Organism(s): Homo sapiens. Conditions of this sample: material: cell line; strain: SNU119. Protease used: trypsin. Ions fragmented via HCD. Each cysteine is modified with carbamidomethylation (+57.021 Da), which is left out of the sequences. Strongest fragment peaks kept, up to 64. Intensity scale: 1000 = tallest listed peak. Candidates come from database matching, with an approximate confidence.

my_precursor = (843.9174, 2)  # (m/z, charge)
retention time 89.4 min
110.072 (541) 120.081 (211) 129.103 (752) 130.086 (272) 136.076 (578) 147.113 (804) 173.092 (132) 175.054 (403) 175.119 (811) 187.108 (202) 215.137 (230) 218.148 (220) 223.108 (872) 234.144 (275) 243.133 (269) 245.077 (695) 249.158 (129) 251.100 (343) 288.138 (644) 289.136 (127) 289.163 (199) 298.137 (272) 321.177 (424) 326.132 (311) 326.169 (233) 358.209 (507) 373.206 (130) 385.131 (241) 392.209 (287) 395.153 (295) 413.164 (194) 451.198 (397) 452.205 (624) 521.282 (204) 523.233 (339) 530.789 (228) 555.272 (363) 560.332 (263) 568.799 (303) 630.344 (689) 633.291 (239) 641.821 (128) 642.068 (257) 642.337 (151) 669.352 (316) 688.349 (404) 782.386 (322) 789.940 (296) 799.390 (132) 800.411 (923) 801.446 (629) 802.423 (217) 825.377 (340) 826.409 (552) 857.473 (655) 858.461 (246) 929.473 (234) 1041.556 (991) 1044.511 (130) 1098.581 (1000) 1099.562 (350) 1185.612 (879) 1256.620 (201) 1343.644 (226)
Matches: {"EDVSASGPSPEATQLAK": "99%"}
Monoisotopic mass: 1685.8108 Da
Bond coverage: 8 of 16
Source protein: Msx2-interacting protein (SPEN, Q96T58)
Protein's organism: Homo sapiens
Measured neutral mass: 1685.820 Da
Stretches of unproven order: E1-D2, V3-A5, P8-S9, P10-A12, T13-L15
What each peak is:
- y1-H2O, 129.103
- y1-NH3, 130.086
- y1, 147.113
- y2, 218.148
- b2, 245.077
- int. PEA, 298.137
- b3-H2O, 326.132
- b4-H2O, 413.164
- y10(2+), 521.282
- y5, 560.332
- y8, 857.473
- y10, 1041.556
- y11, 1098.581
- y12, 1185.612